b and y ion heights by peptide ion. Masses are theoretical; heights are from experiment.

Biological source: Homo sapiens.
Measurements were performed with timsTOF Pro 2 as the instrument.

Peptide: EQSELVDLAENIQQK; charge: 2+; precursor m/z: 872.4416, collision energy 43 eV
258.108[48] = b(2), 345.140[72] = b(3), 403.230[47] = y(3), 474.183[92] = b(4),
587.267[68] = b(5), 630.357[55] = y(5), 686.336[48] = b(6), 759.400[41] = y(6),
801.362[28] = b(7), 830.437[38] = y(7), 914.447[47] = b(8), 943.521[35] = y(8),
1058.548[69] = y(9), 1157.616[100] = y(10), 1270.700[57] = y(11)

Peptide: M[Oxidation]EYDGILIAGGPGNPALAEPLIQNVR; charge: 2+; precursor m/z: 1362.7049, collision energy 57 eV
440.149[35] = b(3), 516.289[89] = y(4), 725.281[63] = b(6), 838.365[100] = b(7),
839.510[80] = y(7), 951.449[95] = b(8), 1022.486[29] = b(9), 1079.508[40] = b(10),
1152.674[45] = y(10), 1320.763[59] = y(12)

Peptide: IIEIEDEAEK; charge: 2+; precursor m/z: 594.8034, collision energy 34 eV
227.175[100] = b(2), 347.193[53] = y(3), 356.218[83] = b(3), 476.235[57] = y(4),
591.262[53] = y(5), 720.305[52] = y(6), 833.389[23] = y(7), 962.431[70] = y(8),
1075.515[32] = y(9)

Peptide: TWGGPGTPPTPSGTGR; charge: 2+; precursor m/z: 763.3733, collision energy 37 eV
288.134[46] = b(2), 477.242[82] = y(5), 574.294[100] = y(6), 657.299[51] = b(7),
754.352[54] = b(8), 772.395[94] = y(8), 869.448[46] = y(9), 970.495[88] = y(10),
1181.591[83] = y(13), 1238.612[61] = y(14)

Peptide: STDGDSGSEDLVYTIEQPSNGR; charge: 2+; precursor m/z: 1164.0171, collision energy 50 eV
346.183[96] = y(3), 433.215[63] = y(4), 476.162[65] = b(5), 530.268[84] = y(5),
658.327[72] = y(6), 707.248[38] = b(8), 787.369[79] = y(7), 900.453[15] = y(8),
951.317[72] = b(10), 1001.501[74] = y(9), 1064.401[60] = b(11), 1163.470[69] = b(12),
1164.564[100] = y(10), 1263.633[43] = y(11), 1326.533[35] = b(13), 1427.581[58] = b(14)

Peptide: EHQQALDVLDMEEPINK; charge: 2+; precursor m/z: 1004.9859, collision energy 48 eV
261.156[58] = y(2), 267.109[65] = b(2), 395.167[57] = b(3), 471.293[100] = y(4),
523.226[50] = b(4), 594.263[49] = b(5), 600.335[12] = y(5), 707.347[28] = b(6),
822.374[30] = b(7), 860.418[62] = y(7), 921.442[48] = b(8), 975.445[30] = y(8),
1187.598[32] = y(10), 1409.637[29] = b(12), 1538.679[33] = b(13), 1614.804[56] = y(14)

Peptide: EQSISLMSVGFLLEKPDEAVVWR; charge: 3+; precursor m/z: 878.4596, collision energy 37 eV
258.108[41] = b(2), 345.140[36] = b(3), 361.198[42] = y(2), 460.267[100] = y(3),
486.251[65] = y(8) 2+, 614.820[69] = y(10) 2+, 658.341[60] = b(6), 829.949[48] = y(14) 2+,
880.469[36] = b(16) 2+, 922.999[65] = y(16) 2+, 971.495[44] = y(8), 988.519[48] = y(17) 2+,
1045.061[25] = y(18) 2+, 1088.577[85] = y(19) 2+, 1099.589[18] = y(9), 1145.119[55] = y(20) 2+,
1188.635[70] = y(21) 2+, 1228.632[42] = y(10), 1341.716[29] = y(11), 1454.800[24] = y(12)

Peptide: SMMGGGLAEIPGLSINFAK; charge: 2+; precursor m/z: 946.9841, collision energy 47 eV
218.150[13] = y(2), 219.080[12] = b(2), 350.120[6] = b(3), 365.218[12] = y(3),
407.142[6] = b(4), 464.163[13] = b(5), 479.261[18] = y(4), 521.185[32] = b(6),
592.345[9] = y(5), 634.269[15] = b(7), 679.377[22] = y(6), 705.306[9] = b(8),
792.461[5] = y(7), 834.348[34] = b(9), 849.483[22] = y(8), 946.536[100] = y(9),
947.432[23] = b(10), 1044.485[7] = b(11), 1059.620[11] = y(10), 1188.662[15] = y(11),
1214.591[3] = b(13), 1259.699[13] = y(12), 1301.623[13] = b(14), 1372.783[5] = y(13),
1429.805[13] = y(14), 1486.826[8] = y(15), 1543.848[2] = y(16)

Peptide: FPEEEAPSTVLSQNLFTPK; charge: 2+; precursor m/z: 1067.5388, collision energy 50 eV
244.166[19] = y(2), 245.128[43] = b(2), 345.213[31] = y(3), 374.171[48] = b(3),
492.282[26] = y(4), 503.214[59] = b(4), 605.366[30] = y(5), 632.256[63] = b(5),
703.293[100] = b(6), 719.409[24] = y(6), 847.467[17] = y(7), 887.378[19] = b(8),
934.499[32] = y(8), 988.426[29] = b(9), 1047.583[24] = y(9), 1087.494[35] = b(10),
1146.652[36] = y(10), 1200.578[14] = b(11), 1287.610[10] = b(12), 1334.731[15] = y(12),
1431.784[24] = y(13), 1502.821[12] = y(14)

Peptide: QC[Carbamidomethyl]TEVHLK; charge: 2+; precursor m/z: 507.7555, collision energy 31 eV
397.256[68] = y(3), 496.324[100] = y(4), 625.367[66] = y(5), 726.414[76] = y(6),
886.445[39] = y(7)

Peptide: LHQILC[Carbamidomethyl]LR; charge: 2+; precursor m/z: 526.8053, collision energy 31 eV
251.150[18] = b(2), 379.209[11] = b(3), 448.234[11] = y(3), 492.293[22] = b(4),
561.318[13] = y(4), 605.377[14] = b(5), 674.402[25] = y(5), 765.408[3] = b(6),
802.460[100] = y(6), 939.519[14] = y(7)

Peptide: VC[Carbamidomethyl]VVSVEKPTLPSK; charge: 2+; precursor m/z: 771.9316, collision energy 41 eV
260.106[100] = b(2), 331.198[77] = y(3), 359.175[88] = b(3), 458.243[45] = b(4),
642.382[64] = y(6), 770.477[26] = y(7), 773.386[33] = b(7), 899.520[37] = y(8),
998.588[54] = y(9), 1085.620[36] = y(10), 1099.582[19] = b(10), 1184.688[15] = y(11),
1212.666[25] = b(11)